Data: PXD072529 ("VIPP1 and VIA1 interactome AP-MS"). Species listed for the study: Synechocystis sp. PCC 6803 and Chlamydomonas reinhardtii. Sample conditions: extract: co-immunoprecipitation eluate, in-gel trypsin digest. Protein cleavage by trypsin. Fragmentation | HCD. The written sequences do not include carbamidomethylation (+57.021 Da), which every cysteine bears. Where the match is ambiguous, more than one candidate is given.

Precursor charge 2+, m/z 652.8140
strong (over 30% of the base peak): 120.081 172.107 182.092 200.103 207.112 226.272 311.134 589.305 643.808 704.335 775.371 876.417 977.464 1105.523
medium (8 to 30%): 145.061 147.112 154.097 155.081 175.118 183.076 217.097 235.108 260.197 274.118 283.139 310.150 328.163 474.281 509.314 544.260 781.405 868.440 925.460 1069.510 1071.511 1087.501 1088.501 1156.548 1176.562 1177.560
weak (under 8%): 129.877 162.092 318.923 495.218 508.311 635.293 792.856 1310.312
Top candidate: QAQTTADDWLR 0.99
Formula: C55H85N17O20
Calculated mass: 1303.6157 Da
Precursor mass error: -1.7 ppm
Backbone bonds with an ion: 9 of 10
Taxon: Chlamydomonas reinhardtii
Order not shown by the fragments: W9-L10
What each peak is:
y8: 977.46
y7: 876.42
y6: 775.37
precursor-H2O(2+): 643.81
b2-H2O: 182.09
y9: 1105.52
y4: 589.31
b3-NH3: 311.13
b2: 200.10
a2: 172.11
y5: 704.34
y1: 175.12
y3: 474.28
y9-NH3: 1088.50
y9-H2O(2+): 544.26
b2-NH3: 183.08
b3: 328.16
y10+i: 1177.56
b3-H2O: 310.15
y10: 1176.56